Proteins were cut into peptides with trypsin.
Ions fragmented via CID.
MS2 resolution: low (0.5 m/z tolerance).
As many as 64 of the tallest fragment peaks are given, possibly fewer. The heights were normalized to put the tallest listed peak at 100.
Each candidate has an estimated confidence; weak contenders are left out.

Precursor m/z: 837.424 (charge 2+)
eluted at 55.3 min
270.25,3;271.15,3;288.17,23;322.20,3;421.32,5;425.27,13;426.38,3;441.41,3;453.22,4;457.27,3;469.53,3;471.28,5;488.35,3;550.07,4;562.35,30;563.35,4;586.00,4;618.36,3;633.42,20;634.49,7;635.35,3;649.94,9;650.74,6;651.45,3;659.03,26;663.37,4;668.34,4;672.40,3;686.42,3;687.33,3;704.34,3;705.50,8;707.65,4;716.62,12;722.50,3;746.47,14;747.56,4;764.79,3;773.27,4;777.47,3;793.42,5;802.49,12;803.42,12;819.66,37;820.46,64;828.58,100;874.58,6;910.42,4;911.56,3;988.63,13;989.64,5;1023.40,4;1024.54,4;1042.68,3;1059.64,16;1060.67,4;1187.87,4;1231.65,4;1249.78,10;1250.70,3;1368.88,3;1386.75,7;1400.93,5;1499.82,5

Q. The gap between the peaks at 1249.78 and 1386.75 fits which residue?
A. The spacing of 136.97 matches histidine (H), whose residue mass is 137.06.

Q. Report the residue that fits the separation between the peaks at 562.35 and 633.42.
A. Observed 71.07, residue mass 71.04, matched to alanine (A).

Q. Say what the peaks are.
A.
270.25: y2-H2O
271.15: y2-NH3
288.17: y2
425.27: y3
426.38: y3 isotope
562.35: y4
563.35: y4 isotope
633.42: y5
634.49: y5 isotope
649.94: y11-H2O^2+
659.03: y11^2+
668.34: b6-H2O
686.42: b6
716.62: y12^2+
746.47: y6
747.56: y6 isotope
828.58: parent-H2O^2+
874.58: y7
910.42: b8-H2O
988.63: y8
989.64: y8 isotope
1042.68: y9-NH3
1059.64: y9
1060.67: y9 isotope
1231.65: b11-H2O
1249.78: b11
1250.70: b11 isotope
1386.75: b12
1499.82: b13

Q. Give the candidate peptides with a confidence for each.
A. ELDEQANQLAHHLR, 99%